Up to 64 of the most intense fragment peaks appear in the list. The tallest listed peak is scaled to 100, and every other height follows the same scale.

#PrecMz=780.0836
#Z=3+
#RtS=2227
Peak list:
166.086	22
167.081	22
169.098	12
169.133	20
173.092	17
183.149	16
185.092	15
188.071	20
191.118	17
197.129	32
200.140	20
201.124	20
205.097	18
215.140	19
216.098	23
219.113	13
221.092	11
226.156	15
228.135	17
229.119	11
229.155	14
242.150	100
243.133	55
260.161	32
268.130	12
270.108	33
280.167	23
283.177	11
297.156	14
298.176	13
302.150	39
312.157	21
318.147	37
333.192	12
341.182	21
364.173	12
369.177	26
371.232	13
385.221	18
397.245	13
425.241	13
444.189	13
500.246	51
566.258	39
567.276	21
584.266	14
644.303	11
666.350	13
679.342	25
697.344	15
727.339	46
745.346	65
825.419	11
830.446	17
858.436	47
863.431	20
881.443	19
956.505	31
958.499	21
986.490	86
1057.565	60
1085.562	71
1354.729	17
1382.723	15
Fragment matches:
216.098  internal-GGT
242.150  y(2)-H2O
243.133  y(2)-NH3
260.161  y(2)
270.108  internal-PGD
280.167  internal-PSL-H2O
298.176  internal-PSL
364.173  b(7)-H2O++
369.177  internal-PGDV
385.221  b(3)
397.245  internal-VPSL
500.246  b(4)
567.276  internal-PSLPGD
644.303  b(6)
727.339  b(7)-H2O
745.346  b(7)
858.436  b(8)
956.505  y(10)
958.499  a(9)
986.490  b(9)
1057.565  a(10)
1085.562  b(10)
1354.729  a(13)
1382.723  b(13)
Sequence: RVEN(+0.98)GSTIQVPSLPGDVGGTIQL
Match probability: 90%
Mods: deamidation on N4
Molecular formula: C100H168N28O36
Theoretical neutral mass: 2337.2176 Da
Mass error: +4.9 ppm
Explained intensity: 55%
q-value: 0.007
Protein's organism: Nitrospira moscoviensis
Measured neutral mass: 2337.229 Da

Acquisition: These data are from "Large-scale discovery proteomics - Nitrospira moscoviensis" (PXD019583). Organism: Nitrospira moscoviensis. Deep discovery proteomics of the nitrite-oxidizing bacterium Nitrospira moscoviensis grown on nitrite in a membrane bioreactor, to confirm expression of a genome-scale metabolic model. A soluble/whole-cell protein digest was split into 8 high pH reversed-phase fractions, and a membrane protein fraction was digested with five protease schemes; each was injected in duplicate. Conditions of this sample: strain: M-1; genome: NZ_CP011801.1; material: cells; medium: NOB mineral salts medium with nitrite; setting: membrane bioreactor, steady state; extract: membrane protein fraction (DDM solubilised). Protein digestion was performed with chymotrypsin. Source instrument: Q Exactive.